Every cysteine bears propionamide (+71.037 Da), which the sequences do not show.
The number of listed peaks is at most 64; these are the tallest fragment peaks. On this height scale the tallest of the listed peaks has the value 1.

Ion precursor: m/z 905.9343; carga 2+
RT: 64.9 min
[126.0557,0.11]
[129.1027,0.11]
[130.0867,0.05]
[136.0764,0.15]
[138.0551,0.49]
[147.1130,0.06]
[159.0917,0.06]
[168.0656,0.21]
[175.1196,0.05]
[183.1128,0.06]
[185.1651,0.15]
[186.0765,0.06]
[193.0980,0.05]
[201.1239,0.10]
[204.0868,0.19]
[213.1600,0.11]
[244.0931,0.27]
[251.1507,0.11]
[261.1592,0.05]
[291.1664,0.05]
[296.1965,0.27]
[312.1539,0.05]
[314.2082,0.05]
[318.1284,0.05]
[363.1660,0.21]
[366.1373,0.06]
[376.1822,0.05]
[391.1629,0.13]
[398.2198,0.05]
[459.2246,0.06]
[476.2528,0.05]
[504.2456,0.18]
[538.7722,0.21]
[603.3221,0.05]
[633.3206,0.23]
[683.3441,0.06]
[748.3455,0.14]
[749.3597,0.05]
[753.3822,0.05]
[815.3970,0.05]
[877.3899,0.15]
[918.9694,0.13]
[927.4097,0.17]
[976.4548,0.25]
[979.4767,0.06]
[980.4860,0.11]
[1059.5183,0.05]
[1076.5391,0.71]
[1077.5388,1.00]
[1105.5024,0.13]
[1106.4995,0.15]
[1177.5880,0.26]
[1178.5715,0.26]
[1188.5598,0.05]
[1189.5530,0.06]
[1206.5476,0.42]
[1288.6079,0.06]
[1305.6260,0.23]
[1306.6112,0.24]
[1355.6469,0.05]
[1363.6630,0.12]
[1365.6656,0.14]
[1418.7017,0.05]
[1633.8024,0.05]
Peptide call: not identified
Neutral mass: 1809.854 Da

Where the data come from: The sample was taken from Homo sapiens. Sample conditions: material: brain tissue, Brodmann area 39; extract: sarkosyl-insoluble fraction; clinical group: progressive supranuclear palsy. The protein sample was treated with trypsin for digestion. Fragmentation was carried out by HCD, with Q Exactive HF as the instrument.